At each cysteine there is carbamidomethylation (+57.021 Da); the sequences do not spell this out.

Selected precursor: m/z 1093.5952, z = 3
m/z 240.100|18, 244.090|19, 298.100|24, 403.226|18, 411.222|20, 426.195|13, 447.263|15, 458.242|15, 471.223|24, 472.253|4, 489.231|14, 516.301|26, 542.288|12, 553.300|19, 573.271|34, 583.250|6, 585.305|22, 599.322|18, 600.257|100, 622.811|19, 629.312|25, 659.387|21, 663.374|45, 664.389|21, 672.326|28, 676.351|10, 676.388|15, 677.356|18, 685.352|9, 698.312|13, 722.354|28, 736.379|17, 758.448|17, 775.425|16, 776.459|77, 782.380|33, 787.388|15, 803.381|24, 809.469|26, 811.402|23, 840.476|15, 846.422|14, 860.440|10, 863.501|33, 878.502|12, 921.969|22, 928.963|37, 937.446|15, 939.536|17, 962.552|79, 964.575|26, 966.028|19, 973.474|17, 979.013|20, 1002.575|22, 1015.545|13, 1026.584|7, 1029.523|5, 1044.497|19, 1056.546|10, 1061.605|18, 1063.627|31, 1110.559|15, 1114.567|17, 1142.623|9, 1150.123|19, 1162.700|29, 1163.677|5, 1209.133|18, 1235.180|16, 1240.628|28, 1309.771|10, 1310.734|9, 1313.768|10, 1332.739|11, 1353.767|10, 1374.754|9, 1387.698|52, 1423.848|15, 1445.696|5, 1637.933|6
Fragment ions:
403.226 y3 +VER
516.301 y4 +L
663.374 y5 +F
776.459 y6 +L
863.501 y7 +S
962.552 y8 +V
1162.700 y10 +TV
1309.771 y11 +F
1637.933 y14 +NTI
1235.180 y23²⁺
244.090 b3 +DAG
471.223 b5 +VQ
600.257 b6 +E
973.474 b9 +PIY
1044.497 b10 +A
758.448 y6-H2O
1002.575 y19-NH3²⁺
1240.628 b12-H2O
Sequence: DAGVQEPIYATIGAGVVNTIFTVVSLFLVER
P(correct): 90%
PTMs: none | Calculated mass: 3277.7598 Da | Mass error: +1.2 ppm | Explained intensity: 35% | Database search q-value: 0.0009 | From protein: Solute carrier family 2, facilitated glucose transporter member 3 (Slc2a3, P32037) | Protein positions: 298-328 | Neutral mass: 3277.764 Da

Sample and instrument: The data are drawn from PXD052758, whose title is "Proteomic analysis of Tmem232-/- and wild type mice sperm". Taxonomy: Mus musculus. Experimental condition: material: sperm from caudal epididymis; time: 8 weeks old; multiplexed genotypes: Tmem232 knockout and wild type. The protein sample was treated with trypsin for digestion. Which instrument? timsTOF Pro. These are deconvoluted peaks, so an ion of higher charge, the precursor included, can appear at its 1+ m/z.